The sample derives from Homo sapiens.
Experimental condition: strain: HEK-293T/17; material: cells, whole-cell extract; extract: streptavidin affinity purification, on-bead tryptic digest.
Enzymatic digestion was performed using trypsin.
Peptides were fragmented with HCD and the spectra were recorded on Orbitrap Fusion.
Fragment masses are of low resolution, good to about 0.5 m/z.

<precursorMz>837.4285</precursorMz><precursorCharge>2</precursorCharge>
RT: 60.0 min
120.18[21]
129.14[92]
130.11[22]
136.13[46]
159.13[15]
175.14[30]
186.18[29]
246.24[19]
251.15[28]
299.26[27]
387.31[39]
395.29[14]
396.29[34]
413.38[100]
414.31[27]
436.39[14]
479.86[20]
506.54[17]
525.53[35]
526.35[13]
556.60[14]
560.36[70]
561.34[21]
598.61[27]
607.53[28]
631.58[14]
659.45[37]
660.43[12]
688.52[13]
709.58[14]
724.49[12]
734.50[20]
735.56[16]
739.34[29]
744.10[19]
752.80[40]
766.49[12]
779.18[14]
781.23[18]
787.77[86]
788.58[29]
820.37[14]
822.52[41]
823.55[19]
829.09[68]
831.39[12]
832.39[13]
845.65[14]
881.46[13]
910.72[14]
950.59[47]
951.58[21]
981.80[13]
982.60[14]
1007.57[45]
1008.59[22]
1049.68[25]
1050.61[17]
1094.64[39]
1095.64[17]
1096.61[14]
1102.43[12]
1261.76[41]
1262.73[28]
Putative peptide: LGKNPDVDTSFLPDR (99%)
Modifications: none; Chemical formula: C73H116N20O25; Mass error: +0.2 ppm; Matched intensity: 41%; Cleavages seen: 9 of 14; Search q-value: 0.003; Neutral mass: 1672.842 Da
Peak annotations:
mz,ion
175.14,y1
387.31,y3
734.50,y6
950.59,y8
1049.68,y9
525.53,y9++
1261.76,y11
631.58,y11++
688.52,y12++
752.80,y13++
781.23,y14++
299.26,b3
413.38,b4
724.49,b7
395.29,b4-H2O
396.29,b4-NH3
607.53,b6-H2O
822.52,b8-NH3
120.18,imm. F
414.31,b4 isotope
823.55,b8-NH3 isotope
951.58,y8 isotope
1050.61,y9 isotope
1262.73,y11 isotope